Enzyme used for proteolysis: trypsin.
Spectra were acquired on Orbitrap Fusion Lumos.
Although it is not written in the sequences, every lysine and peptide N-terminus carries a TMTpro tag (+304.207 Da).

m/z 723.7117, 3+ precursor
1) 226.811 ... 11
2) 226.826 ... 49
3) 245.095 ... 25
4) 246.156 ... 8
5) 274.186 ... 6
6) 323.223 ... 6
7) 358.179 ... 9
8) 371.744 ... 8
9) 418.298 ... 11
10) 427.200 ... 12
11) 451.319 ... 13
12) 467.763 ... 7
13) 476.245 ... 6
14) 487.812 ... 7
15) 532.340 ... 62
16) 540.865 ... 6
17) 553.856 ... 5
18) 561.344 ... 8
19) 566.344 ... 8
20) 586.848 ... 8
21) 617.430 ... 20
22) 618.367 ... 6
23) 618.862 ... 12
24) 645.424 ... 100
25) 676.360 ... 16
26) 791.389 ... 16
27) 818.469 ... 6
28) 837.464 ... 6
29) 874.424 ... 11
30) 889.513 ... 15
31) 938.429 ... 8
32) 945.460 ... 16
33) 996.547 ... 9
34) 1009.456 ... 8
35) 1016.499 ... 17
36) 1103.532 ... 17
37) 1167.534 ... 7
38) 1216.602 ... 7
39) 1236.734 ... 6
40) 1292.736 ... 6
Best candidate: LNIPM[+15.9949]LSAAM[+15.9949]DTVTEAR (99%)
PTMs: oxidation on M5 and oxidation on M10; Molecular formula: C85[13C]7H158N22[15N]2O31S2; Precursor mass error: -0.4 ppm; Explained intensity: 64%; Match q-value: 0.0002
Marked peaks:
1) 226.811 ... 11 (unassigned)
2) 226.826 ... 49 (unassigned)
3) 245.095 ... 25 (PM[+15.9949] internal)
4) 246.156 ... 8 (y2)
5) 274.186 ... 6 (unassigned)
6) 323.223 ... 6 (unassigned)
7) 358.179 ... 9 (IPM[+15.9949] internal)
8) 371.744 ... 8 (unassigned)
9) 418.298 ... 11 (b1)
10) 427.200 ... 12 (unassigned)
11) 451.319 ... 13 (unassigned)
12) 467.763 ... 7 (unassigned)
13) 476.245 ... 6 (y4)
14) 487.812 ... 7 (unassigned)
15) 532.340 ... 62 (b2)
16) 540.865 ... 6 (unassigned)
17) 553.856 ... 5 (unassigned)
18) 561.344 ... 8 (unassigned)
19) 566.344 ... 8 (unassigned)
20) 586.848 ... 8 (unassigned)
21) 617.430 ... 20 (a3)
22) 618.367 ... 6 (unassigned)
23) 618.862 ... 12 (unassigned)
24) 645.424 ... 100 (b3)
25) 676.360 ... 16 (y6)
26) 791.389 ... 16 (y7)
27) 818.469 ... 6 (unassigned)
28) 837.464 ... 6 (unassigned)
29) 874.424 ... 11 (y8-CH4SO)
30) 889.513 ... 15 (b5)
31) 938.429 ... 8 (y8)
32) 945.460 ... 16 (y9-CH4SO)
33) 996.547 ... 9 (unassigned)
34) 1009.456 ... 8 (y9)
35) 1016.499 ... 17 (y10-CH4SO)
36) 1103.532 ... 17 (y11-CH4SO)
37) 1167.534 ... 7 (y11)
38) 1216.602 ... 7 (unassigned)
39) 1236.734 ... 6 (unassigned)
40) 1292.736 ... 6 (unassigned)